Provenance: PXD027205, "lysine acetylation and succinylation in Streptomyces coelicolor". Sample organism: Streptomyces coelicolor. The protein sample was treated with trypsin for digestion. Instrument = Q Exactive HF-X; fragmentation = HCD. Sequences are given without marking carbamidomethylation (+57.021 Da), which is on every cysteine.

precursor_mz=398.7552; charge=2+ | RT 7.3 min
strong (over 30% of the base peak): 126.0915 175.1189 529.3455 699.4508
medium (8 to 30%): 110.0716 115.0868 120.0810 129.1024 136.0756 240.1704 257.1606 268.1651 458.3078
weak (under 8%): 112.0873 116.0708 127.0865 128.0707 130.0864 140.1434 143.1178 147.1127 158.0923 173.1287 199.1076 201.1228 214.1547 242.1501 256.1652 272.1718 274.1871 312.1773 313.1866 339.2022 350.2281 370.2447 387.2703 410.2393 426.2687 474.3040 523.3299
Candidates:
1. PK(ac)AAIVR [firm]
PTMs: acetylation on K2
Calculated mass: 795.4967 Da
Precursor mass error: -1.0 ppm
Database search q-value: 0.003
Observed mass: 795.496 Da
Stretches of unproven order: none
Fragment assignments:
| m/z | ion |
|---|---|
| 529.3455 | y5 |
| 699.4508 | y6 |
| 126.0915 | imm. K(ac)-NH3 |
| 175.1189 | y1 |
| 268.1651 | b2 |
| 458.3078 | y4 |
| 240.1704 | a2 |
| 257.1606 | y2-NH3 |
| 339.2022 | b3 |
| 410.2393 | b4 |
| 274.1871 | y2 |
| 256.1652 | internal-AAI |
| 387.2703 | y3 |
| 313.1866 | internal-K(ac)AA |
| 158.0923 | y1-NH3 |
| 143.1178 | imm. K(ac) |
| 350.2281 | y6++ |
| 242.1501 | internal-K(ac)A |
| 112.0873 | imm. R-NH3 |
| 214.1547 | internal-K(ac)A-CO |
| 370.2447 | y3-NH3 |
| 426.2687 | internal-K(ac)AAI |